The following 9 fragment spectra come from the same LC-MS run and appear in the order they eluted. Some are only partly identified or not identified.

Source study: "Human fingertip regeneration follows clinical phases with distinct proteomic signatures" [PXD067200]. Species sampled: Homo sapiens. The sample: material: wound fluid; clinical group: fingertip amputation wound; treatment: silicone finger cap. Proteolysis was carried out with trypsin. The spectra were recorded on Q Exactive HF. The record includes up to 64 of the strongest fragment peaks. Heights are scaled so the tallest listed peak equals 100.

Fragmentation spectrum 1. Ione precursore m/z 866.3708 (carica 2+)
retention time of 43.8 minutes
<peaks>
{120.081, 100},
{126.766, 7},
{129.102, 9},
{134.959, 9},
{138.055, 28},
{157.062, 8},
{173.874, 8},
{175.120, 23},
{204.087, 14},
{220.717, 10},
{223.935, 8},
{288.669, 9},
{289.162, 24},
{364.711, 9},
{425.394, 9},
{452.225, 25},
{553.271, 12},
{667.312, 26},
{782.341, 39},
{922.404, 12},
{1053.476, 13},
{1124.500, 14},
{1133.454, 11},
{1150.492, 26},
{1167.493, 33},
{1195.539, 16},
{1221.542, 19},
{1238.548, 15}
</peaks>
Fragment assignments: 120.081 [immonium F]; 175.120 [y1]; 289.162 [y2]; 452.225 [y3]; 553.271 [y4]; 667.312 [y5]; 782.341 [y6]; 922.404 [y7-NH3]; 1053.476 [y8]; 1150.492 [y9-NH3]; 1167.493 [y9]; 1221.542 [y10-NH3]; 1238.548 [y10]
Proposed sequence: GDFSSANNR[Deamidated]DNTYNR
Reliability: confident, 98%
Theoretical neutral mass: 1730.7245 Da | Source protein: Fibrinogen alpha chain (FGA, P02671) | Precursor neutral mass: 1730.727 Da

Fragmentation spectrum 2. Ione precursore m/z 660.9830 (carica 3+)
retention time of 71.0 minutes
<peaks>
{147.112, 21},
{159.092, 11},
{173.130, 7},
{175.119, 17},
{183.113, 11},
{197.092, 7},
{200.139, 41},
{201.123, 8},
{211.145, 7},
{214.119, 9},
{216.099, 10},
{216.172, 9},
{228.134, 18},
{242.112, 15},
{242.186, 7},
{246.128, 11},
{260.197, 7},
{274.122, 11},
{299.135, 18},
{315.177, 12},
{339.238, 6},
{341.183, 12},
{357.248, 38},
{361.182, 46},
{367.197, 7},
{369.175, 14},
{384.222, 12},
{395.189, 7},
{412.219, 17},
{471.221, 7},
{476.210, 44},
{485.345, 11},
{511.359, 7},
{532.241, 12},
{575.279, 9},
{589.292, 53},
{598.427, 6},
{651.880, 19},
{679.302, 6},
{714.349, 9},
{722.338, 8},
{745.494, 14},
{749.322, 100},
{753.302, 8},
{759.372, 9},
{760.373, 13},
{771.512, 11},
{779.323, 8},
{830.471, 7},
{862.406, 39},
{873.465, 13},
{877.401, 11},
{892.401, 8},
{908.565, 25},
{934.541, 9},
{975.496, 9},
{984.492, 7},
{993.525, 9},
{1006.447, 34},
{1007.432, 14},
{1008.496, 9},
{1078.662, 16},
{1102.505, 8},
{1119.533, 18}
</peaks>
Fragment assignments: 175.119 [y1]; 200.139 [a2]; 228.134 [b2]; 246.128 [LC[Carbamidomethyl]-CO internal]; 274.122 [LC[Carbamidomethyl] internal]; 361.182 [y3]; 471.221 [b4]; 476.210 [y4]; 589.292 [y5]; 714.349 [b6]; 749.322 [y6]; 862.406 [y7]; 877.401 [b7]; 975.496 [y8]; 1006.447 [b8]; 1102.505 [b9-NH3]; 1119.533 [b9]
Proposed sequence: NLNEKDYELLC[Carbamidomethyl]LDGT[Formyl]R
Reliability: probable, 90%
Theoretical neutral mass: 1979.9259 Da | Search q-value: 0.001 | Source protein: Serotransferrin (TF, P02787) | Precursor neutral mass: 1979.927 Da

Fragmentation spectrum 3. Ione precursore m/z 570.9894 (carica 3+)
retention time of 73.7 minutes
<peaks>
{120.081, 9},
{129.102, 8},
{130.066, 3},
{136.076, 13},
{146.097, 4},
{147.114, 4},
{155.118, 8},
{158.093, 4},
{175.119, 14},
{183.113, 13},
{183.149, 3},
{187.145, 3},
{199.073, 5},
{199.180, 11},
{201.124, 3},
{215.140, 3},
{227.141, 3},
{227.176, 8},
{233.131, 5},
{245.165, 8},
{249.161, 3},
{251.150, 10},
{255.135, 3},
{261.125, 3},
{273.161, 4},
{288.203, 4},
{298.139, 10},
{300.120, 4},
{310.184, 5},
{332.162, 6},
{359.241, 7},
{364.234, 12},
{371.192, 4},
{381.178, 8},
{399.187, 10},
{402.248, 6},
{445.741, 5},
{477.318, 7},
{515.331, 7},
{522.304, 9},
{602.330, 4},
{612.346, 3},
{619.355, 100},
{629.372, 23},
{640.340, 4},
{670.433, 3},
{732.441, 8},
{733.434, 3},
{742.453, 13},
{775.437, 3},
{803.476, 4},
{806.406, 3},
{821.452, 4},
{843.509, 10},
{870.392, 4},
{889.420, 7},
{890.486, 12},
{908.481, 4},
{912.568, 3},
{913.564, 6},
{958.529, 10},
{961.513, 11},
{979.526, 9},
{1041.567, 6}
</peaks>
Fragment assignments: 136.076 [immonium Y]; 158.093 [y1-NH3]; 175.119 [y1]; 199.180 [LI-CO internal]; 227.176 [LI internal]; 233.131 [PY-CO internal]; 251.150 [b2]; 261.125 [PY internal]; 288.203 [y2]; 310.184 [y5 2+]; 332.162 [PYA internal]; 359.241 [y3]; 364.234 [b3]; 402.248 [y7 2+]; 445.741 [b8-H2O 2+]; 477.318 [b4]; 522.304 [y4]; 602.330 [y5-NH3]; 619.355 [y5]; 732.441 [y6]; 803.476 [y7]; 821.452 [b7]; 890.486 [b8-H2O]; 908.481 [b8]; 961.513 [b9-H2O]; 979.526 [b9]
Proposed sequence: IHLIS[Formyl]TQSAIPYALR
Reliability: possible, 50%
Next best: IHLIST[Formyl]QSAIPYALR (unlikely, 30%); IHLISTQS[Formyl]AIPYALR (unlikely, 10%)
Source protein: Fibrinogen gamma chain (FGG, P02679) | Precursor neutral mass: 1709.946 Da

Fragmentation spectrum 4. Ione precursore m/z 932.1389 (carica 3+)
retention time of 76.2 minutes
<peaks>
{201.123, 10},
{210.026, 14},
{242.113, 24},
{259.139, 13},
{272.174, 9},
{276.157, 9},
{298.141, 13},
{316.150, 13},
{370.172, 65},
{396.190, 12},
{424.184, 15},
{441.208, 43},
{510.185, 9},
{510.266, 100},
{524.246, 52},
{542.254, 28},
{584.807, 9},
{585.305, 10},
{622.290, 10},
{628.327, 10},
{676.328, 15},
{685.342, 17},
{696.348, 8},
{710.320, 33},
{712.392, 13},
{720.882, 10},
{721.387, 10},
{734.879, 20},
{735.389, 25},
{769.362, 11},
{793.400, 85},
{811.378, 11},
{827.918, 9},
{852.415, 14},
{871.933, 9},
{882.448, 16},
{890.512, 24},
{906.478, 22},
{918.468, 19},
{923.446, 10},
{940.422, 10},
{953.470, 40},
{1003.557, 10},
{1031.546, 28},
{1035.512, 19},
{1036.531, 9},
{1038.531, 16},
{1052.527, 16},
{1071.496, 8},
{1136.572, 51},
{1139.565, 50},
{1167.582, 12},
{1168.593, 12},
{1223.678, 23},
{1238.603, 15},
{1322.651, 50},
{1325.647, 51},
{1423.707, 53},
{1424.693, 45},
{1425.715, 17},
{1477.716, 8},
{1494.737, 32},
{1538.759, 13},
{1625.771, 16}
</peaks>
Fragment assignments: 272.174 [a2]; 276.157 [y2]; 396.190 [y3-NH3]; 510.266 [y4]; 696.348 [y5]; 793.400 [y6]; 906.478 [y7]; 1035.512 [y8]; 1136.572 [y9]; 1238.603 [y21-H2O 2+]; 1322.651 [y10]; 1423.707 [y11]; 1477.716 [y12-NH3]; 1494.737 [y12]
Proposed sequence: LWWLDLKSGAQ[Deamidated]ATWTELPWPHEK with an M+1 precursor
Reliability: likely, 70%
Next best: LWWLDLKSGAQATWTELPWPHEK with an M+2 precursor (unlikely, 20%)
Source protein: Hemopexin (HPX, P02790) | Precursor neutral mass: 2793.395 Da (M+1 peak)

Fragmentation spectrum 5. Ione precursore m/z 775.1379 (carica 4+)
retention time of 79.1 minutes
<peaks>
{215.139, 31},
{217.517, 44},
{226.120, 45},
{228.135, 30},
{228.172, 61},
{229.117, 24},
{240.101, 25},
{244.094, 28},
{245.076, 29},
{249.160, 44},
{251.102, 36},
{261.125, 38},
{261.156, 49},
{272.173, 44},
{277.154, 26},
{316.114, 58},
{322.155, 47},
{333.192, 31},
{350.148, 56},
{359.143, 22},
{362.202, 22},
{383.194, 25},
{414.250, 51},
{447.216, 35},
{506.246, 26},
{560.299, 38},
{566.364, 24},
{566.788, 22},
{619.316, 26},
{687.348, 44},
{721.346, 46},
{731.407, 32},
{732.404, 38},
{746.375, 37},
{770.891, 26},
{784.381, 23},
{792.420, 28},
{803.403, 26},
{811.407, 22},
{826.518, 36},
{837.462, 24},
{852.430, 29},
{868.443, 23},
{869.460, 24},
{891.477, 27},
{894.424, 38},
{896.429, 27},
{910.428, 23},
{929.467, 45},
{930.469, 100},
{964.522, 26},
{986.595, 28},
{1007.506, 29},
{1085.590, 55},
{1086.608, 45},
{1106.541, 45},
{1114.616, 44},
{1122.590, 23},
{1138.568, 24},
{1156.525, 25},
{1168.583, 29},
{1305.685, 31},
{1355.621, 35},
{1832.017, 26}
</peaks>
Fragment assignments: 228.172 [b2]; 261.156 [y2]; 362.202 [y3]; 414.250 [b3]; 731.407 [y7]; 732.404 [y7 isotope]; 770.891 [y14 2+]; 837.462 [b6]; 896.429 [b15 2+]
Proposed sequence: VKWYLFGM[Oxidation]GNEVDVHAAFFHGQALTNK with an M+2 precursor
Reliability: probable, 85%
Theoretical neutral mass: 3094.5123 Da | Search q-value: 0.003 | Source protein: Ceruloplasmin (CP, P00450) | Precursor neutral mass: 3096.522 Da (M+2 peak)

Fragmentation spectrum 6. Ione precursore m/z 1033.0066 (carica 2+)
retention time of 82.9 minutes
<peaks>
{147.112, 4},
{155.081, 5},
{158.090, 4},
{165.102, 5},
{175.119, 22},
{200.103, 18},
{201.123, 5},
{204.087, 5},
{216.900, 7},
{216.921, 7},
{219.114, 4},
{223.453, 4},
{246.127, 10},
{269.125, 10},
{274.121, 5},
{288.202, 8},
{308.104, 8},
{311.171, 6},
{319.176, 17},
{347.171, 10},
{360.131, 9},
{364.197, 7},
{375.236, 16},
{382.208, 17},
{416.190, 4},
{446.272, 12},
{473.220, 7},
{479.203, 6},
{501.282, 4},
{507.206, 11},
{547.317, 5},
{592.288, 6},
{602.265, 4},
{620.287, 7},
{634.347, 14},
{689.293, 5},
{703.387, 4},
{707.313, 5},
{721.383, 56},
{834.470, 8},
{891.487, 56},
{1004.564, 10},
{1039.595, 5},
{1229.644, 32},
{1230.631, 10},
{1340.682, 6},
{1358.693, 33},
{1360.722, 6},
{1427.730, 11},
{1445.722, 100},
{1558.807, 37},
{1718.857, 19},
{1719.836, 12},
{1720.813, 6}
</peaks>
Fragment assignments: 158.090 [y1-NH3]; 175.119 [y1]; 200.103 [b3]; 201.123 [LS internal]; 219.114 [AF internal]; 246.127 [C[Carbamidomethyl]L-CO internal]; 274.121 [C[Carbamidomethyl]L internal]; 288.202 [y2]; 308.104 [FC[Carbamidomethyl] internal]; 319.176 [a4]; 347.171 [b4]; 375.236 [y3]; 446.272 [y4]; 507.206 [b5]; 547.317 [y5]; 592.288 [a6]; 602.265 [b6-H2O]; 620.287 [b6]; 634.347 [y6]; 707.313 [b7]; 721.383 [y7]; 834.470 [y8]; 891.487 [y9]; 1004.564 [y10]; 1229.644 [y13]; 1340.682 [y14-H2O]; 1358.693 [y14]; 1427.730 [y15-H2O]; 1445.722 [y15]; 1558.807 [y16]; 1718.857 [y17]
Proposed sequence: AGAFC[Carbamidomethyl]LSED[Dehydrated]AGLGISSTASLR
Reliability: probable, 85%
Theoretical neutral mass: 2063.9946 Da | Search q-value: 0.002 | Precursor neutral mass: 2063.999 Da

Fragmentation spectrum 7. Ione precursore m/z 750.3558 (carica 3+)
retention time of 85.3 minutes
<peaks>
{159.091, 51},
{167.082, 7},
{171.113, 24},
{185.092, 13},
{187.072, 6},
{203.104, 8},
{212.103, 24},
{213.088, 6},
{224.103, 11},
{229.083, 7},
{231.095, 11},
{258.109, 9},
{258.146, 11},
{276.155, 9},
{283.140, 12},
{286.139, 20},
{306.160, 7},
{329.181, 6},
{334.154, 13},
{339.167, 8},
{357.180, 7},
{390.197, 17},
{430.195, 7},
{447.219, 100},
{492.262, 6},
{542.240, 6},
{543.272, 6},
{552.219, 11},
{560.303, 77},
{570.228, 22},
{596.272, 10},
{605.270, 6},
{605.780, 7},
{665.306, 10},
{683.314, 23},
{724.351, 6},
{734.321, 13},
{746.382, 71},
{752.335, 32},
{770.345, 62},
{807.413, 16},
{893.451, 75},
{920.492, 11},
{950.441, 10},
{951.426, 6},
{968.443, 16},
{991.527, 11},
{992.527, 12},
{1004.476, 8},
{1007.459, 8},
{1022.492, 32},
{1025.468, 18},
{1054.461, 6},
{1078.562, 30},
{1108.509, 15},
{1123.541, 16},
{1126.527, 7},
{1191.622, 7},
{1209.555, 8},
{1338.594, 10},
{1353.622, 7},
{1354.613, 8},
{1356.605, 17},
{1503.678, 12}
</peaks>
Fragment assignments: 159.091 [immonium W]; 167.082 [SP-H2O internal]; 171.113 [LG internal]; 185.092 [SP internal]; 203.104 [TT internal]; 213.088 [TE-H2O internal]; 229.083 [b2]; 231.095 [TE internal]; 258.146 [y2-H2O]; 276.155 [y2]; 286.139 [SPT internal]; 306.160 [FW-CO internal]; 334.154 [FW internal]; 390.197 [y3]; 430.195 [y4-NH3]; 447.219 [y4]; 543.272 [y5-NH3]; 552.219 [b5-H2O]; 560.303 [y5]; 570.228 [b5]; 665.306 [b6-H2O]; 683.314 [b6]; 746.382 [y6]; 752.335 [b14 2+]; 770.345 [b7]; 893.451 [y7]; 950.441 [b9-H2O]; 968.443 [b9]; 1004.476 [y8-H2O]; 1007.459 [b10-H2O]; 1022.492 [y8]; 1025.468 [b10]; 1108.509 [b11-H2O]; 1123.541 [y9]; 1209.555 [b12-H2O]; 1338.594 [b13-H2O]; 1356.605 [b13]; 1503.678 [b14]
Proposed sequence: [Acetyl]-EGFGHLSPTGTTEFWLGNEK
Reliability: likely, 70%
Precursor neutral mass: 2248.046 Da

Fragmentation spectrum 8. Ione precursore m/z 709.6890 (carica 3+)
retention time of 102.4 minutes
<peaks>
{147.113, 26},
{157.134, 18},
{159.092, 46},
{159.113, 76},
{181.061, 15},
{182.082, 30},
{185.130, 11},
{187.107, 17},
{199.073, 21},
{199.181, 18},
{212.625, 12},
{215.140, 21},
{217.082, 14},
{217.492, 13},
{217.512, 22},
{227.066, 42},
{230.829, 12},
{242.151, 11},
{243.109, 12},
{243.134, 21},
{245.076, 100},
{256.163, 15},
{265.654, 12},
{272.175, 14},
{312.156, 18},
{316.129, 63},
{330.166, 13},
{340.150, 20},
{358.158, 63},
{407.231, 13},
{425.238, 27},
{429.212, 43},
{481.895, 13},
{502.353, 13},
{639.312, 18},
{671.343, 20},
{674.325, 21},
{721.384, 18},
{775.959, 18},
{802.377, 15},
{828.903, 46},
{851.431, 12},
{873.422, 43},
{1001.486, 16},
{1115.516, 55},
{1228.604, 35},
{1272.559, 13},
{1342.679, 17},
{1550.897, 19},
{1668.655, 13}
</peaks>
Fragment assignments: 147.113 [y1]; 159.092 [immonium W]; 187.107 [y2-NH3]; 215.140 [EL-CO internal]; 217.082 [a2]; 227.066 [b2-H2O]; 243.109 [NQ internal]; 243.134 [EL internal]; 245.076 [b2]; 316.129 [WE internal]; 330.166 [a3]; 340.150 [b3-H2O]; 358.158 [b3]; 429.212 [IWE internal]; 639.312 [b5-H2O]; 671.343 [y11 2+]; 674.325 [y5]; 802.377 [y6]; 828.903 [y13 2+]; 873.422 [y7]; 1001.486 [y8]; 1115.516 [y9]; 1228.604 [y10]
Proposed sequence: EDLIWELLNQAQEH[Carbamidomethyl]FGK
Reliability: possible, 60%
Next best: EDLIWELLNQAQE[Carbamidomethyl]HFGK (unlikely, 10%); EDLIWELLNQAQEHFGK[Carbamidomethyl] (unlikely, 5%)
Precursor neutral mass: 2126.045 Da

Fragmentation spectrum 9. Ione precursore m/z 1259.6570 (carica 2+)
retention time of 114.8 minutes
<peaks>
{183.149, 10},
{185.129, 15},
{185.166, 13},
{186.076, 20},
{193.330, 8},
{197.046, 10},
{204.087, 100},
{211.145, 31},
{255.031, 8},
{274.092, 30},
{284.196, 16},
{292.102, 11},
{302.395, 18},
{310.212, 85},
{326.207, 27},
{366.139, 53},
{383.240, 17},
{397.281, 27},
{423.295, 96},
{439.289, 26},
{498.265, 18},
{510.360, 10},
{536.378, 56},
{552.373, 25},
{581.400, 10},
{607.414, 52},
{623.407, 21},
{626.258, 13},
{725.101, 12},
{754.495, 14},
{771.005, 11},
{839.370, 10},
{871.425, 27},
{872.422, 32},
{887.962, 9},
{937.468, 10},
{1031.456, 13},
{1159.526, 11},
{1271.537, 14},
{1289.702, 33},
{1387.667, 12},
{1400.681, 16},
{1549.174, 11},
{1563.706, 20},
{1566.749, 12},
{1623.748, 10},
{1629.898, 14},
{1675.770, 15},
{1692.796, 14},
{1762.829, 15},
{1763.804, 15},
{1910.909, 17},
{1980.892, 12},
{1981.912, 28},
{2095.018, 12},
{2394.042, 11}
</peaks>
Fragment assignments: 183.149 [a2]; 211.145 [b2]; 310.212 [b3]; 423.295 [b4]; 2095.018 [y17]
Proposed sequence: IPVLEC[Carbamidomethyl]AASWLQRTPVVYC[Carbamidomethyl]VR with an M+1 precursor
Reliability: possible, 50%
Precursor neutral mass: 2517.299 Da (M+1 peak)